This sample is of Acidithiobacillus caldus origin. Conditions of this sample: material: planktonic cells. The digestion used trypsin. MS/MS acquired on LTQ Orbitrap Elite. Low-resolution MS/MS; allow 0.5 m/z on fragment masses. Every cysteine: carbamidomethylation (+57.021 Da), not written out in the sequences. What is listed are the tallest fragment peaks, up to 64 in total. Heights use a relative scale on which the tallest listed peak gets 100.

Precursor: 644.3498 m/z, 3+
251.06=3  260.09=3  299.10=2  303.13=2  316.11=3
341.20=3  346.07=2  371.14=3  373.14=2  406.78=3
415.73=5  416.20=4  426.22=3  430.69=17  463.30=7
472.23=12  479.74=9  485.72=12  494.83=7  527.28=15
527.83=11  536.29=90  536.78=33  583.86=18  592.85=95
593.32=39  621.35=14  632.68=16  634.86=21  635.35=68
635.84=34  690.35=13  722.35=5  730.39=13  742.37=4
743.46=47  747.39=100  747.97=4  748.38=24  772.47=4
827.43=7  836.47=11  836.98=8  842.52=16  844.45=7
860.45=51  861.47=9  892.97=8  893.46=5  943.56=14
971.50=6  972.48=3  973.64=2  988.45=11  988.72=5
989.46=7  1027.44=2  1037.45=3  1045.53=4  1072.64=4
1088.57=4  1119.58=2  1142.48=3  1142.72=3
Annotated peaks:
| m/z | ion |
|---|---|
| 747.39 | y7 |
| 592.85 | b11²⁺ |
| 536.29 | b10²⁺ |
| 860.45 | y8 |
| 743.46 | b7 |
| 583.86 | b11-H2O²⁺ |
| 430.69 | y8²⁺ |
| 842.52 | y8-H2O |
| 527.28 | b10-H2O²⁺ |
| 621.35 | b12²⁺ |
| 943.56 | b9 |
| 690.35 | y6 |
| 730.39 | y7-NH3 |
| 485.72 | y9-H2O²⁺ |
| 472.23 | y4-NH3 or b9²⁺ |
| 836.47 | b16²⁺ |
| 988.45 | y9 |
| 861.47 | y8 isotope |
| 892.97 | b17²⁺ |
| 494.83 | y9²⁺ |
| 844.45 | b8 |
| 463.30 | b9-H2O²⁺ |
| 971.50 | y9-NH3 |
| 972.48 | y9-NH3 isotope |
| 260.09 | y2 |
Top candidate: IPAHNLPTVQLGNSNDLK (confidence 98%)
Mods: none
Theoretical neutral mass: 1930.0272 Da
Precursor mass error: +0.2 ppm
Cleavages seen: 8 of 17
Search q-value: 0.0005
Protein match: Probable periplasmic serine endoprotease DegP-like (BAE27_11610, A0A1E7YVL6)
Protein positions: 174-191
Observed mass: 1930.028 Da